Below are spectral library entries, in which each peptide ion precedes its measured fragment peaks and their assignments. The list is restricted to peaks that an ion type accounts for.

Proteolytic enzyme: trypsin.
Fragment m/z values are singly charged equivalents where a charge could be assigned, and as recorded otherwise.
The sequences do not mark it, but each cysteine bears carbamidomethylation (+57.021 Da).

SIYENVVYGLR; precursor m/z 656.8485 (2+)
102.055 100 immonium E
136.076 67 immonium Y
173.129 80 a2+
175.119 14 y1+
201.123 34 b2+
508.290 34 y4+
607.357 46 y5+
820.471 76 y7+
949.512 52 y8+
1112.575 85 y9+
Est. probability: 99%

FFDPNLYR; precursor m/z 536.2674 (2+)
120.081 92 immonium F
136.076 8 immonium Y
175.119 8 y1+
267.150 32 a2+
295.145 5 b2+
325.188 3 internal PNL
338.181 3 y2+
410.171 4 b3+
565.308 4 y4+
645.340 5 y5-NH3+
662.362 100 y5+
777.390 22 y6+
924.459 8 y7+
Est. probability: 99%